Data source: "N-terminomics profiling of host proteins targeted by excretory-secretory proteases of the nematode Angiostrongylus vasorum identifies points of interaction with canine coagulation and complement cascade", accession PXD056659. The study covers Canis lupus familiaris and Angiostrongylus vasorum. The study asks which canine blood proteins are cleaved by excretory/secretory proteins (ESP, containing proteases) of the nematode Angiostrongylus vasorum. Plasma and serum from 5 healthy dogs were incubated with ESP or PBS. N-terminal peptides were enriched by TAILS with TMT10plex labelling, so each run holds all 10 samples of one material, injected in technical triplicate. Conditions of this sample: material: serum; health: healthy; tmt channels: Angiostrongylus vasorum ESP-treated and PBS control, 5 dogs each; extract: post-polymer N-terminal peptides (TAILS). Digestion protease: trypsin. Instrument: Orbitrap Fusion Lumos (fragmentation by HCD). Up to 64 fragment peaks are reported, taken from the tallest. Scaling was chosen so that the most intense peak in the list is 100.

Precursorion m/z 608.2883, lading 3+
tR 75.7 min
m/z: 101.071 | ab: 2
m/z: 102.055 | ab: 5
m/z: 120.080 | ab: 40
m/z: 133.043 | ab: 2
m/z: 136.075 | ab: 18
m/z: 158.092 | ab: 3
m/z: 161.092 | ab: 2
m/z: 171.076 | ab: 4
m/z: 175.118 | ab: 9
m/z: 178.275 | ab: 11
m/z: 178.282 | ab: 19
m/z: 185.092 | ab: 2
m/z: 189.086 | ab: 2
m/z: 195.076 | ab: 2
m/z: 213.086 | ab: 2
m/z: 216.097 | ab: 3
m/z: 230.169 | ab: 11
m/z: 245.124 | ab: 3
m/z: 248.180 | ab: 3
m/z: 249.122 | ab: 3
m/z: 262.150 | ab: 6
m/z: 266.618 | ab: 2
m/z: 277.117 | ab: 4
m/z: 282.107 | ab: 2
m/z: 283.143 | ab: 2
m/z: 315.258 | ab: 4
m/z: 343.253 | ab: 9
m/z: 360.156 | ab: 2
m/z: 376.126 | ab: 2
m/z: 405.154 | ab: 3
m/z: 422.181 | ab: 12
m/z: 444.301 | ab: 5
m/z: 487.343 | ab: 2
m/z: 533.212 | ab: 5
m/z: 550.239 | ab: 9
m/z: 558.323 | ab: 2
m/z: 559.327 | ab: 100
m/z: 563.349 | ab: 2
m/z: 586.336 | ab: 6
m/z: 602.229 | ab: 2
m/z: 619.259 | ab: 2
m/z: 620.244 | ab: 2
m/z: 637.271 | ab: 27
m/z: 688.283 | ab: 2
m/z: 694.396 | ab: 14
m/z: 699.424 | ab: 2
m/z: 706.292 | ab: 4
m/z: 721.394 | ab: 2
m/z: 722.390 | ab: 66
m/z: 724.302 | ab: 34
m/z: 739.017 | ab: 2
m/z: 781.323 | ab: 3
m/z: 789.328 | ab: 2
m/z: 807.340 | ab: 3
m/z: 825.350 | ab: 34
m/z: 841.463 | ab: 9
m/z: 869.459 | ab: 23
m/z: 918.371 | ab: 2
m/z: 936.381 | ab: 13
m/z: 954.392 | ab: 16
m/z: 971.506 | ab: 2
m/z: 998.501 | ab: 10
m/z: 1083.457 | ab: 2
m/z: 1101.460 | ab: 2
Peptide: [TMT6plex]-ITDYFETSSQC[Carbamidomethyl]SR (prob. 99%)
Formula: C74[13C]4H120N19[15N]O28S
Error: +1.3 ppm
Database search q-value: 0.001
Precursor neutral mass: 1821.843 Da
Stretches of unproven order: none
Fragment matches: 175.118 is y(1); 262.150 is y(2); 422.181 is y(3); 550.239 is y(4); 637.271 is y(5); 724.302 is y(6); 825.350 is y(7); 954.392 is y(8); 1101.460 is y(9); 343.253 is b(1); 444.301 is b(2); 559.327 is b(3); 722.390 is b(4); 869.459 is b(5); 998.501 is b(6); 158.092 is y(1)-NH3; 245.124 is y(2)-NH3; 405.154 is y(3)-NH3; 533.212 is y(4)-NH3; 266.618 is y(4)-H2O 2+; 619.259 is y(5)-H2O; 620.244 is y(5)-NH3; 706.292 is y(6)-H2O; 807.340 is y(7)-H2O; 936.381 is y(8)-H2O; 1083.457 is y(9)-H2O; 315.258 is a(1); 694.396 is a(4); 841.463 is a(5); 161.092 is int(TS-CO); 171.076 is int(TS-H2O); 189.086 is int(TS); 216.097 is int(SQ); 249.122 is int(FE-CO); 277.117 is int(FE); 376.126 is int(SQC[Carbamidomethyl]); 101.071 is imm. Q; 102.055 is imm. E; 120.080 is imm. F; 133.043 is imm. C(cam); 136.075 is imm. Y; 230.169 is tag ion